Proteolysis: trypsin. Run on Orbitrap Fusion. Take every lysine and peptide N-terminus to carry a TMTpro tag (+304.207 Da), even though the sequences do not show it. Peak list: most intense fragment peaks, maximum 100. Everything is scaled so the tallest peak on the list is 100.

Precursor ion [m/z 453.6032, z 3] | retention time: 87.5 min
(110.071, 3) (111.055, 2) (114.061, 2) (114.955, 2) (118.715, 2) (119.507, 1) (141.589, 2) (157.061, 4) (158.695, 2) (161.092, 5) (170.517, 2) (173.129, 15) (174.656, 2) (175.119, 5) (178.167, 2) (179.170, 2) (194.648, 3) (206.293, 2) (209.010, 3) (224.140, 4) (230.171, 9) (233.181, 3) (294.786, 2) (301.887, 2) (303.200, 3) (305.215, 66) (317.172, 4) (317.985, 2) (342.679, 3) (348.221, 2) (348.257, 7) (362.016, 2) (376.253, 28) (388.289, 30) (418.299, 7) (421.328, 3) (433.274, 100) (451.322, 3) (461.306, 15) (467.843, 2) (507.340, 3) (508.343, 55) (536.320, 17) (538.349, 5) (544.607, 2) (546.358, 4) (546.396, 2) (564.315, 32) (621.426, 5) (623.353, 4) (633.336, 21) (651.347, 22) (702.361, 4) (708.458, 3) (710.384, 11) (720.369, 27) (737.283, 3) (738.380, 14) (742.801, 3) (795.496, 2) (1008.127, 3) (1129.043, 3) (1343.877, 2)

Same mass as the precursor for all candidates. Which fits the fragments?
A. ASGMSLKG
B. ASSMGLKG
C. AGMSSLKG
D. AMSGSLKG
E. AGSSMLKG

Result: C, AGMSSLKG.

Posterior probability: 99%
Fragment matches: 305.22 intact tag | 348.26 a1 | 376.25 b1 | 433.27 b2 | 508.34 y2 | 536.32 a3 | 546.40 int LK | 564.32 b3 | 621.43 y3 | 623.35 a4 | 633.34 b4-H2O | 651.35 b4 | 708.46 y4 | 710.38 a5 | 720.37 b5-H2O | 738.38 b5 | 795.50 y5